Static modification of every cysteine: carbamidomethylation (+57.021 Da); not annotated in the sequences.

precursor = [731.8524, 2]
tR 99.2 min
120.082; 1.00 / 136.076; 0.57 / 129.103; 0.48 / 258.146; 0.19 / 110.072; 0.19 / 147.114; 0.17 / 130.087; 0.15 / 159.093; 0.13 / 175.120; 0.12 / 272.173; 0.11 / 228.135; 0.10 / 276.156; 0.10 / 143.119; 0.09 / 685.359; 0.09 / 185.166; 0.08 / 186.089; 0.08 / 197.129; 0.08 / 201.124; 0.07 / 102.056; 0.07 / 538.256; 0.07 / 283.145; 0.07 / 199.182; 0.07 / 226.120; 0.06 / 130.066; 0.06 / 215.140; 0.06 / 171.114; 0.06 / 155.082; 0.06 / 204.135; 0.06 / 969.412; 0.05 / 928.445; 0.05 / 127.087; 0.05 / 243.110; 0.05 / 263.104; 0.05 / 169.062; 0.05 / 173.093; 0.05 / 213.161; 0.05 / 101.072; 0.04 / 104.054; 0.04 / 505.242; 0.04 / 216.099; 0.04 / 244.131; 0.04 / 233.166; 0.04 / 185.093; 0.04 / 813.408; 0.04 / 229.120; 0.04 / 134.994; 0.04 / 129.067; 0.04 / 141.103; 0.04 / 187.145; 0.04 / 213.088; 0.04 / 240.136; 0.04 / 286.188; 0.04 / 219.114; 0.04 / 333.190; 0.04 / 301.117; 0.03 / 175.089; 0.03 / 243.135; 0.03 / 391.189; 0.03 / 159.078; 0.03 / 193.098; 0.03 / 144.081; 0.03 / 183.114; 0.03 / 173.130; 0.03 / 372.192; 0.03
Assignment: [Gln->pyro-Glu]-QLFYDKFFDEK
Estimated probability: 99%
Chemical formula: C72H95N13O20 | Mass error: +5.9 ppm | Cleavages seen: 7 of 10 | Source protein: DNA-directed RNA polymerase subunit beta (rpoB, Q1Q128) | Residues: 313-323 | Species: Kuenenia stuttgartiensis | Order taken from the database: Q1-F3, K6-F7
Assigned peaks:
Imm-Q	101.072
Imm-E	102.056
Imm-F	120.082
y1-18	129.103
y1-17	130.087
Imm-Y	136.076
y1	147.114
a2	197.129
internal-DK	244.131
y2-18	258.146
internal-FD	263.104
y2	276.156
b3	372.192
y3	391.189
y4	538.256
y6	813.408
y7	928.445

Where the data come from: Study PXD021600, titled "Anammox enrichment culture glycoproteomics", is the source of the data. Species listed for the study: Candidatus Kuenenia stuttgartensis and Candidatus Brocadia sapporoensis. Recorded for this sample: material: enrichment culture biomass. Protein cleavage by trypsin. Instrument and fragmentation method: Q Exactive, HCD.